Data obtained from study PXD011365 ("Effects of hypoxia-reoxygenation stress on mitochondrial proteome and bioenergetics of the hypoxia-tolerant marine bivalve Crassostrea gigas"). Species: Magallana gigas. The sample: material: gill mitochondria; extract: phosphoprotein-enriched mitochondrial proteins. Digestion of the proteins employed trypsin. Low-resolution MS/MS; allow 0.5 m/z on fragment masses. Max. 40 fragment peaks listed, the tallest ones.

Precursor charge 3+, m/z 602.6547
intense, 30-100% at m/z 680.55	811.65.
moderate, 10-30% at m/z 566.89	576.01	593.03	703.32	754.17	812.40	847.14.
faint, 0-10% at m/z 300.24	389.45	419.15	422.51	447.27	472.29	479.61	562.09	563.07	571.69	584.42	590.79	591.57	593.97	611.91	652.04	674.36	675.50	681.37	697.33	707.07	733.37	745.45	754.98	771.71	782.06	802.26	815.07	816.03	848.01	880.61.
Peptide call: LADFGVAGQLTNTTNKR - 0.99
PTMs: none; Formula: C77H128N24O26; Monoisotopic mass: 1804.9432 Da; Error: -0.5 ppm; Share of listed intensity explained: 57%; Measured neutral mass: 1804.942 Da; Stretches of unproven order: V6-A7, G8-T11, N12-R17
Fragment assignments: 300.24 (b(3)); 447.27 (b(4)); 566.89 (y(10)++); 652.04 (y(12)++); 674.36 (b(7)); 680.55 (y(13)++); 733.37 (y(6)); 754.17 (y(14)++); 811.65 (y(15)++); 847.14 (y(16)++)